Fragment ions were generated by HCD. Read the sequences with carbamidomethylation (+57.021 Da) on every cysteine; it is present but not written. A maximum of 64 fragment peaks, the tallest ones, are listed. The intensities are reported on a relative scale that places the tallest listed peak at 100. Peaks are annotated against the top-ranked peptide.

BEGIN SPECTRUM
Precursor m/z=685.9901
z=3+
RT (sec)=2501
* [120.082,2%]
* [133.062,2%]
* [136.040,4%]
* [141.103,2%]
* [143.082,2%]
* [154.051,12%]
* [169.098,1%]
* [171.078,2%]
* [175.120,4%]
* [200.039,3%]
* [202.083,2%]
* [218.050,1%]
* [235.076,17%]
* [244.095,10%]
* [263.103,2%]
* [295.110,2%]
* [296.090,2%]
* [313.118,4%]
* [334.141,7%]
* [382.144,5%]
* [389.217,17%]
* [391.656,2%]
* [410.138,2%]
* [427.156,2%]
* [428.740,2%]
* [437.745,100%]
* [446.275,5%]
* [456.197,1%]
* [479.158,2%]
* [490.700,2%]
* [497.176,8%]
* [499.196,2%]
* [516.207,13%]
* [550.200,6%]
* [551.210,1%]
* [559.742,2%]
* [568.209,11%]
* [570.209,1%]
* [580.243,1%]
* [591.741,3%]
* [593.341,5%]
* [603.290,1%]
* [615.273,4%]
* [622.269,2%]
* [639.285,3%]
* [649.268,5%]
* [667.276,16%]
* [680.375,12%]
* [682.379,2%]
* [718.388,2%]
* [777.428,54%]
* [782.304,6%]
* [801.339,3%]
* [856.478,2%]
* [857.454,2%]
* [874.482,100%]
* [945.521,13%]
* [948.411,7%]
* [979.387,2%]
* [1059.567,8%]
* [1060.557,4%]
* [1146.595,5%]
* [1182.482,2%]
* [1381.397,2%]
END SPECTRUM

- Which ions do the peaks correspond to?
  175.120 (y1 +R); 446.275 (y4 +GTL); 593.341 (y5 +F); 680.375 (y6 +S); 777.428 (y7 +P); 389.217 (y7++); 874.482 (y8 +P); 437.745 (y8++); 945.521 (y9 +A); 1059.567 (y10 +N); 1146.595 (y11 +S); 235.076 (b2 +SM[Oxidation]); 382.144 (b3 +F); 497.176 (b4 +D); 568.209 (b5 +A); 667.276 (b6 +V); 782.304 (b7 +D); 1182.482 (b11); 856.478 (y8-H2O); 857.454 (y8-NH3); 428.740 (y8-H2O++); 171.078 (b2-CH4SO); 479.158 (b4-H2O); 550.200 (b5-H2O); 649.268 (b6-H2O); 979.387 (b9-H2O); 639.285 (a6); 141.103 (AP-CO internal); 169.098 (AP internal); 202.083 (SN internal); 244.095 (DQ internal); 263.103 (FD internal); 295.110 (M[Oxidation]F internal); 334.141 (FDA internal); 410.138 (M[Oxidation]FD internal); 120.082 (imm(F))

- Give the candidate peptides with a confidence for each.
  SM[Oxidation]FDAVDQSNAPPSFGTLR
Match probability: 99%

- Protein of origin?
  Apoptosis-stimulating of p53 protein 2 (TP53BP2, Q13625), residues 458 to 476.

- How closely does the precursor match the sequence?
  Computed m/z 685.9862, giving +5.7 ppm error.

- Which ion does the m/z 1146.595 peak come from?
  m/z 1146.595, ion y11, the last 11 residues (SNAPPSFGTLR), charge 1+.